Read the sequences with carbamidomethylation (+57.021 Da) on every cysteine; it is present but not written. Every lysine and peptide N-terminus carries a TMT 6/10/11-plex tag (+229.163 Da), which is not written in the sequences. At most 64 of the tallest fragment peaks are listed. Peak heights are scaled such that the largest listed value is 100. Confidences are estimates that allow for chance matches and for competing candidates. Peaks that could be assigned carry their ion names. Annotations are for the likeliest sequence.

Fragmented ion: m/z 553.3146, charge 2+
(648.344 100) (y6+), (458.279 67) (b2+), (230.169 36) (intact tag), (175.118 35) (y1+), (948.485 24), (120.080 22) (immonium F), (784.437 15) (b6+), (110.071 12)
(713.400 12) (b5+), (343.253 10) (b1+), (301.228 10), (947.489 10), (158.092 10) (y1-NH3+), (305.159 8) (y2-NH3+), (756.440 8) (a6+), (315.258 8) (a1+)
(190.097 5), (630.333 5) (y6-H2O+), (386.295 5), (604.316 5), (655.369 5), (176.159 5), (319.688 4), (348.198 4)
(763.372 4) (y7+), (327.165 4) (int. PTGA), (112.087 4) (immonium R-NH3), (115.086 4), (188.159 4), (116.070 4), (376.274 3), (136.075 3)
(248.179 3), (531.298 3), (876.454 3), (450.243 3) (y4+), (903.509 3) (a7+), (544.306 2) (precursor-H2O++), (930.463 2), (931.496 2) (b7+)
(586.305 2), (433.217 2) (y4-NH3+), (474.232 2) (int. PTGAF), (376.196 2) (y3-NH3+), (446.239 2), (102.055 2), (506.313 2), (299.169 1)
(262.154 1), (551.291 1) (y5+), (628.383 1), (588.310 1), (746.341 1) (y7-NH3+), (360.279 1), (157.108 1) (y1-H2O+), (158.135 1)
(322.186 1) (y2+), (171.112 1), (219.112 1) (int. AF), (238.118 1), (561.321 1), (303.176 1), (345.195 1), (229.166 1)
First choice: LDPTGAFR
Estimated confidence: almost certain, 99%
Elemental formula: C47[13C]4H81N12[15N]O14
Matched intensity: 73%
Bonds covered: 7 of 7
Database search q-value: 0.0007
Neutral mass: 1104.615 Da
Order not fixed by the main ion series: none

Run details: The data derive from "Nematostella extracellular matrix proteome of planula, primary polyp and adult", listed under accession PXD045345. Species sampled: Nematostella vectensis. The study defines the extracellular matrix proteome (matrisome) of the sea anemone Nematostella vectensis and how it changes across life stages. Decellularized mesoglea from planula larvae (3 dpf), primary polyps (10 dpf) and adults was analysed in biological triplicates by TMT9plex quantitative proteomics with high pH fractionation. Sample conditions: material: decellularized mesoglea (extracellular matrix). Cleavage enzyme: trypsin. Instrument = Q Exactive.